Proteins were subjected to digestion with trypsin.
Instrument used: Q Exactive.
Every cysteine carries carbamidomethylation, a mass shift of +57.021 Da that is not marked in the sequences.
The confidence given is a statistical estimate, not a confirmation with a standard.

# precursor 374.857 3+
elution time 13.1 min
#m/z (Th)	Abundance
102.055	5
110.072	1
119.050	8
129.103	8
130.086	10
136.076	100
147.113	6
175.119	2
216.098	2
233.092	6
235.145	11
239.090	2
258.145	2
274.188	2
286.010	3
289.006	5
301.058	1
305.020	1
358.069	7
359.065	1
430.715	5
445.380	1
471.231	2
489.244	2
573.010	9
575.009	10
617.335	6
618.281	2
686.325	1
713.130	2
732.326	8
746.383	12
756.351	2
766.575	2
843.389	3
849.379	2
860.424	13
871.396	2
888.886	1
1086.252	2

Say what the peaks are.
- 147.113: y_1
- 617.335: y_5
- 746.383: y_6
- 860.424: y_7
- 430.715: y_7++
- 129.103: y_1-H2O
- 130.086: y_1-NH3
- 258.145: y_2-H2O
- 843.389: y_7-NH3
- 235.145: a_2
- 471.231: internal ENRA
- 102.055: imm(E)
- 136.076: imm(Y)

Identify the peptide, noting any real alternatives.
VYNENRAEK
P(correct): 0.99

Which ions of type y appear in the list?
y1, y5, y6 and y7.

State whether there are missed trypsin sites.
Uncut after R6; total 1.

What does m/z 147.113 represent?
m/z 147.113: y_1, the last residue (K), charge 1+.